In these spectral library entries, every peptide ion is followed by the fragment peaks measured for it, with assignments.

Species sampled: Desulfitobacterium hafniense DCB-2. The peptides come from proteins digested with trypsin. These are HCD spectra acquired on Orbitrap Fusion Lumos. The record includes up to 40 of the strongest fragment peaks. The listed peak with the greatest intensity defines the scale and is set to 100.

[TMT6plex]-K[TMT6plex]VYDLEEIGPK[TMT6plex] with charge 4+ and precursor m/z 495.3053
1) Masse 102.056, Int. 11 imm(E)
2) Masse 155.083, Int. 3 internal-GP
3) Masse 178.254, Int. 5
4) Masse 197.130, Int. 4
5) Masse 215.140, Int. 3
6) Masse 230.172, Int. 15 tag ion
7) Masse 237.170, Int. 32 y2++
8) Masse 241.084, Int. 3
9) Masse 265.681, Int. 7 y3++
10) Masse 294.220, Int. 4 b1++
11) Masse 329.757, Int. 4
12) Masse 343.755, Int. 4 b2++
13) Masse 376.279, Int. 53 y1+
14) Masse 425.287, Int. 6 b3++
15) Masse 433.802, Int. 2
16) Masse 444.785, Int. 2
17) Masse 446.809, Int. 4
18) Masse 473.332, Int. 45 y2+
19) Masse 482.801, Int. 100 b4++
20) Masse 525.346, Int. 4
21) Masse 530.354, Int. 49 y3+
22) Masse 539.344, Int. 30 b5++
23) Masse 589.868, Int. 20
24) Masse 603.865, Int. 69 b6++
25) Masse 643.439, Int. 4 y4+
26) Masse 645.885, Int. 2
27) Masse 654.389, Int. 16
28) Masse 659.383, Int. 2 b7-H2O++
29) Masse 668.387, Int. 56 b7++
30) Masse 807.469, Int. 3
31) Masse 809.475, Int. 2
32) Masse 876.485, Int. 2
33) Masse 964.596, Int. 6 b4+
34) Masse 1048.599, Int. 2
35) Masse 1049.597, Int. 3
36) Masse 1052.604, Int. 3
37) Masse 1077.683, Int. 2 b5+
38) Masse 1178.641, Int. 3
39) Masse 1180.645, Int. 2
40) Masse 1206.720, Int. 2 b6+
Certainty: secure, 99%

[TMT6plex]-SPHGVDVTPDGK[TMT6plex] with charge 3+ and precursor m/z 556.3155
1) Masse 110.072, Int. 19 imm(H)
2) Masse 156.078, Int. 4
3) Masse 157.099, Int. 3 internal-GV
4) Masse 175.121, Int. 4
5) Masse 178.250, Int. 7
6) Masse 185.094, Int. 3
7) Masse 187.109, Int. 4
8) Masse 193.635, Int. 5
9) Masse 230.172, Int. 26 tag ion
10) Masse 262.166, Int. 28
11) Masse 272.126, Int. 6 internal-GVD
12) Masse 276.163, Int. 42 b3++
13) Masse 290.677, Int. 6
14) Masse 304.674, Int. 57 b4++
15) Masse 317.205, Int. 13 b1+
16) Masse 323.195, Int. 9 y4++
17) Masse 340.211, Int. 20
18) Masse 352.258, Int. 3
19) Masse 354.209, Int. 12 b5++
20) Masse 376.279, Int. 9 y1+
21) Masse 384.248, Int. 7
22) Masse 402.717, Int. 3 b6-H2O++
23) Masse 411.723, Int. 100 b6++
24) Masse 414.259, Int. 4 b2+
25) Masse 433.301, Int. 49 y2+
26) Masse 447.260, Int. 9
27) Masse 461.257, Int. 4 b7++
28) Masse 461.760, Int. 4 b7++ 13C
29) Masse 473.332, Int. 4
30) Masse 501.292, Int. 9
31) Masse 502.776, Int. 4 b8-H2O++
32) Masse 523.324, Int. 5 a3+
33) Masse 548.329, Int. 28 y3+
34) Masse 551.319, Int. 13 b3+
35) Masse 608.341, Int. 9 b4+
36) Masse 645.382, Int. 62 y4+
37) Masse 702.406, Int. 4
38) Masse 746.430, Int. 10 y5+
39) Masse 822.437, Int. 18 b6+
40) Masse 921.506, Int. 3 b7+
Certainty: secure, 99%

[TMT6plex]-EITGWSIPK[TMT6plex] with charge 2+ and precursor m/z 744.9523
1) Masse 159.093, Int. 6 imm(W)
2) Masse 178.251, Int. 43
3) Masse 178.257, Int. 9
4) Masse 188.161, Int. 5
5) Masse 230.172, Int. 40 tag ion
6) Masse 230.179, Int. 5
7) Masse 315.205, Int. 4
8) Masse 319.212, Int. 3
9) Masse 326.224, Int. 3
10) Masse 330.273, Int. 3
11) Masse 331.220, Int. 16 a1+
12) Masse 359.215, Int. 47 b1+
13) Masse 376.279, Int. 13 y1+
14) Masse 386.263, Int. 3
15) Masse 444.305, Int. 12 a2+
16) Masse 472.300, Int. 19 b2+
17) Masse 472.326, Int. 5
18) Masse 473.332, Int. 100 y2+
19) Masse 573.349, Int. 14 b3+
20) Masse 586.417, Int. 6 y3+
21) Masse 630.370, Int. 19 b4+
22) Masse 673.449, Int. 9 y4+
23) Masse 689.518, Int. 3
24) Masse 788.456, Int. 16 a5+
25) Masse 816.451, Int. 24 b5+
26) Masse 875.490, Int. 4 a6+
27) Masse 885.472, Int. 14 b6-H2O+
28) Masse 903.483, Int. 45 b6+
29) Masse 906.189, Int. 3
30) Masse 916.552, Int. 6 y6+
31) Masse 970.558, Int. 4
32) Masse 988.574, Int. 6 a7+
33) Masse 997.813, Int. 3
34) Masse 998.556, Int. 12 b7-H2O+
35) Masse 1016.570, Int. 16 b7+
36) Masse 1017.599, Int. 10 y7+
37) Masse 1207.785, Int. 3
38) Masse 1330.766, Int. 8
39) Masse 1334.645, Int. 3
40) Masse 1334.767, Int. 6
Certainty: secure, 99%